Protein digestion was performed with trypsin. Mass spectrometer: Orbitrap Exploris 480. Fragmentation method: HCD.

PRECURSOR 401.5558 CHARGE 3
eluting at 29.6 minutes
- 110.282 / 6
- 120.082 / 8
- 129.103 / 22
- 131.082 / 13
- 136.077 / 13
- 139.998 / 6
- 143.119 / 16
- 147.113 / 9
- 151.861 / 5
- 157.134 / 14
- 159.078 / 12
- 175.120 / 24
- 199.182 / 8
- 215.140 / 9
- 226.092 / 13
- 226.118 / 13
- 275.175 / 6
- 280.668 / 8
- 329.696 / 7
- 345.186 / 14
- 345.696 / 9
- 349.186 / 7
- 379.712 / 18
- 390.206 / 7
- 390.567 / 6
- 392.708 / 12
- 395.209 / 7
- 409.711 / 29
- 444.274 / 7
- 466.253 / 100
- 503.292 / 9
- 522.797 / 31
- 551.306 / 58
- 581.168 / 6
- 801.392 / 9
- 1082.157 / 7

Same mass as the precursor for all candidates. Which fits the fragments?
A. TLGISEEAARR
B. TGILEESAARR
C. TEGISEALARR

B - TGILEESAARR.

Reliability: 0.99
Ion assignments: a2 (131.082), b2 (159.078), y1 (175.120), y5++ (280.668), y6++ (345.186), y7++ (409.711), y8++ (466.253), y9++ (522.797), y10++ (551.306)